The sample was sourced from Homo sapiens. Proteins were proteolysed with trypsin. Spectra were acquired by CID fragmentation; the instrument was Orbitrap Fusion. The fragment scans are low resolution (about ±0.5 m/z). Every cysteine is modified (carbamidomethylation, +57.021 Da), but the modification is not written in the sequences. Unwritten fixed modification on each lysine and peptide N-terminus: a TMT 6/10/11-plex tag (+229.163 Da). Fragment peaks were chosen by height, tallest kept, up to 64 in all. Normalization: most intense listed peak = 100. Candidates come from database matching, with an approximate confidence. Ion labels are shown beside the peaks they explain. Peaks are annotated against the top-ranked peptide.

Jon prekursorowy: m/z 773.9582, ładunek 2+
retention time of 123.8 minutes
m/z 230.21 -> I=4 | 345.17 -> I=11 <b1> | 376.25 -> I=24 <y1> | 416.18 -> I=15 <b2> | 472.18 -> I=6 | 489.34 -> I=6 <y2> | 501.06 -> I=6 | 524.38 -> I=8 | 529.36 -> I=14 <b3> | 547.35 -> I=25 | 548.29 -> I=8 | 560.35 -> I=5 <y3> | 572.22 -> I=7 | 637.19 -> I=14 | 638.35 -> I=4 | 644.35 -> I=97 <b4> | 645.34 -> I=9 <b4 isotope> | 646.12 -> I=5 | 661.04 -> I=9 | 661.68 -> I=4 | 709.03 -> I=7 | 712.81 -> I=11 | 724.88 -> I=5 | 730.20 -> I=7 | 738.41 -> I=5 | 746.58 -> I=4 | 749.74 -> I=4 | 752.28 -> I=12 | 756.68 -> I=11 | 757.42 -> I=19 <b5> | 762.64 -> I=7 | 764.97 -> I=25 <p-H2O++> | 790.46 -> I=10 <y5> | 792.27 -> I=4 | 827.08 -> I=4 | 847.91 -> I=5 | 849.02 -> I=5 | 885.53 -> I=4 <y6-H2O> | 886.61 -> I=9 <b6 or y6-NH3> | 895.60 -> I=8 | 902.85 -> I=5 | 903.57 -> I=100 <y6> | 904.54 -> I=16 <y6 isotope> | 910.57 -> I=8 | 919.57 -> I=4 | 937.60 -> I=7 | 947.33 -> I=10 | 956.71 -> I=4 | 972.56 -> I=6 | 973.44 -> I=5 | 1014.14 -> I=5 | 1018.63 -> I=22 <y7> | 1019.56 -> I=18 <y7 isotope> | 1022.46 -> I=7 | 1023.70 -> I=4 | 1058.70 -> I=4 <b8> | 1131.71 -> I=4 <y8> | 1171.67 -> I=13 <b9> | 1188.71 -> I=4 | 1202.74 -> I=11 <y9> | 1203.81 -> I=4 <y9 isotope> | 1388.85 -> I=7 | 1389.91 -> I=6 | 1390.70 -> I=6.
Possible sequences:
1. DALN(deam)IETAIK (0.99)
Elemental formula: C63[13C]8H121N13[15N]2O22 | Calculated monoisotopic mass: 1545.9020 Da | Precursor error: -0.1 ppm | Share of listed intensity explained: 60% | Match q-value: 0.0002 | Observed mass: 1545.902 Da